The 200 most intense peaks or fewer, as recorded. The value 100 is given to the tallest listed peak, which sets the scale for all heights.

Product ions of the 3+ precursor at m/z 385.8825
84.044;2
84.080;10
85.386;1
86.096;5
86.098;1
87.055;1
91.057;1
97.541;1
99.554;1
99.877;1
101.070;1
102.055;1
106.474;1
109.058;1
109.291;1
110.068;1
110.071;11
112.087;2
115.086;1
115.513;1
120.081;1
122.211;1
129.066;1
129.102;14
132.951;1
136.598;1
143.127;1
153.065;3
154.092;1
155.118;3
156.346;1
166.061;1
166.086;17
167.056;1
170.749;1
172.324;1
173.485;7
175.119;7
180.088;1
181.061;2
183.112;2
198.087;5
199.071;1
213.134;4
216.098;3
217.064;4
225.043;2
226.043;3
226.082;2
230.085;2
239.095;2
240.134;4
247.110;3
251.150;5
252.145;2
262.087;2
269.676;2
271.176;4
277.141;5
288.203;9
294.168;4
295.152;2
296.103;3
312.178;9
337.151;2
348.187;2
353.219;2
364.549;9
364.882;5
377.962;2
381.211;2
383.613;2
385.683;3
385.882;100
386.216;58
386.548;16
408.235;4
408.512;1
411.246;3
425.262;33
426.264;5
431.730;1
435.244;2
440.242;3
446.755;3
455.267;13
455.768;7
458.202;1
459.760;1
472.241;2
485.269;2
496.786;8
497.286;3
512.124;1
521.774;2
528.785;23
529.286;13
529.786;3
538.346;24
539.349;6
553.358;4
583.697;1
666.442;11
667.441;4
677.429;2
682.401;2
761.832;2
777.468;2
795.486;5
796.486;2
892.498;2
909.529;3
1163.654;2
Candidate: VM(ox)NEKLHRL
Chance of being right: 99%
Modifications: oxidation on M2; Precursor error: +2.3 ppm; Bond coverage: 7 of 8; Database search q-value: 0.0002; From protein: Connector enhancer of kinase suppressor of ras 2 (CNKSR2, Q8WXI2); Species: Homo sapiens
Peak annotations: 385.882 is p+++ | 386.216 is p+++ iso1 | 425.262 is y3 | 538.346 is y4 | 528.785 is y8++ | 386.548 is p+++ iso2 | 529.286 is y8++ iso1 | 455.267 is y7++ | 666.442 is y5 | 110.071 is immonium H | 84.080 is immonium K-NH3 | 364.549 is p-CH4SO+++ | 288.203 is y2 | 496.786 is y8-CH4SO++ | 455.768 is y7++ iso1 | 539.349 is y4 iso1 | 86.096 is immonium L/I | 795.486 is y6 | 426.264 is y3 iso1 | 364.882 is p-CH4SO+++ iso1 | 251.150 is internal LH | 271.176 is y2-NH3 | 408.235 is y3-NH3 | 213.134 is y3++ | 294.168 is internal HR | 667.441 is y5 iso1 | 497.286 is y8-CH4SO++ iso1 | 247.110 is b2 | 909.529 is y7 | 446.755 is y7-NH3++ | 529.786 is y8++ iso2 | 796.486 is y6 iso1 | 183.112 is b2-CH4SO | 892.498 is y7-NH3 | 262.087 is internal M(ox)N | 777.468 is y6-H2O | 485.269 is internal NEKL | 84.044 is immonium E-H2O | 269.676 is y4++ | 112.087 is immonium R-NH3 | 102.055 is immonium E | 87.055 is immonium N

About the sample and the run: Source species: Homo sapiens. Experimental condition: run type: fraction series; strain: SK-N-MC expressing HLA-A*02:01; material: cells; health: Ewing sarcoma; treatment: interferon gamma; dose: 100 IU/mL; time: 24 h; extract: HLA class I peptides (bb7.2 immunoprecipitation); fraction: 4. These are peptides measured without any protease digest. Which instrument and fragmentation? Orbitrap Fusion and HCD.